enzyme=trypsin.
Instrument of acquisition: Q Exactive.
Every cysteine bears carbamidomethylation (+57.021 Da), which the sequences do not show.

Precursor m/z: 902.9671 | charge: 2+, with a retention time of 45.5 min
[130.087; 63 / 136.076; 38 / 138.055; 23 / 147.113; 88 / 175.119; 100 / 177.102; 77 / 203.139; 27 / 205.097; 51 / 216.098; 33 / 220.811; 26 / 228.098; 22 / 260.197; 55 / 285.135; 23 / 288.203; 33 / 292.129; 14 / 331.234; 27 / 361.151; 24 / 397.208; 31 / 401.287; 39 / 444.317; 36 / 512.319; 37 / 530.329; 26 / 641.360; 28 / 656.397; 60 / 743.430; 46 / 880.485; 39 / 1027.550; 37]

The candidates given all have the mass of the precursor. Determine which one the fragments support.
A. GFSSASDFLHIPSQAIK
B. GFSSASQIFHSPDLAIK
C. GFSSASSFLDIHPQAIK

(B)

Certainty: very high
Peak labels:
  130.087 y1-NH3
  147.113 y1
  177.102 a2
  205.097 b2
  216.098 SQ internal
  260.197 y2
  285.135 FH internal
  292.129 b3
  331.234 y3
  361.151 b4-H2O
  397.208 PDLA internal
  444.317 y4
  656.397 y6
  743.430 y7
  880.485 y8
  1027.550 y9